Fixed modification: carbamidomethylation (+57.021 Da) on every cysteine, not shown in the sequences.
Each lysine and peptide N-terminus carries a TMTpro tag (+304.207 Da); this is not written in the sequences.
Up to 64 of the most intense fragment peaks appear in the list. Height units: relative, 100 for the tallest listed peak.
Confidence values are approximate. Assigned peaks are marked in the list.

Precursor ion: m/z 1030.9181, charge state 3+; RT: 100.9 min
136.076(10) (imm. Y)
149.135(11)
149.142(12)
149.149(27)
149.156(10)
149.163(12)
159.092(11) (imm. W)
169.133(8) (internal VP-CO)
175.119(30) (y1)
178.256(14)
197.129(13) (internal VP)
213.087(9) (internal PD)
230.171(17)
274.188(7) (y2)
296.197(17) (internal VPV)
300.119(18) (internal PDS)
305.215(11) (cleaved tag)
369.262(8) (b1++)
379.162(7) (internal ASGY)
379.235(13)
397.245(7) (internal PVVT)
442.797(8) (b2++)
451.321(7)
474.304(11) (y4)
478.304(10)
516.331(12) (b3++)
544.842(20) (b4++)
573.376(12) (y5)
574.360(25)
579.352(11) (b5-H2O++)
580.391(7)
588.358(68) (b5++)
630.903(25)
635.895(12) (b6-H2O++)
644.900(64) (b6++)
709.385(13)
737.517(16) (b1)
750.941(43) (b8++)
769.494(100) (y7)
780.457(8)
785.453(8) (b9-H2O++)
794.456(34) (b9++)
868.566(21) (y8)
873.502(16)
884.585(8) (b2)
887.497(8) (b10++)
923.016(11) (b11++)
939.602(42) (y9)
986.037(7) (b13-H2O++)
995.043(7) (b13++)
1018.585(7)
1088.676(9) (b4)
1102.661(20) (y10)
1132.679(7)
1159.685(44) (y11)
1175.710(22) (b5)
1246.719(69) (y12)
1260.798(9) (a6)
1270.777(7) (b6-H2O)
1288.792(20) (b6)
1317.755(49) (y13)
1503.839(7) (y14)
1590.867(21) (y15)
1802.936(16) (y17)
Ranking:
- KFFGSLPDSWASGYAVPVVTVVR - 0.99
Molecular formula: C134[13C]14H226N30[15N]4O37; Error: +4.1 ppm; Share of listed intensity explained: 80%; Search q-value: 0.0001; Protein: Protein HTATIP2 (Htatip2, Q9Z2G9); Species: Mus musculus; Observed mass: 3089.732 Da

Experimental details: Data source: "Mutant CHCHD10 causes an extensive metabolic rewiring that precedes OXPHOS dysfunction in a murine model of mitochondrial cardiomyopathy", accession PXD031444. Sampled organism(s): Mus musculus. Protease for the digest: trypsin. Measured on Orbitrap Fusion Lumos (HCD).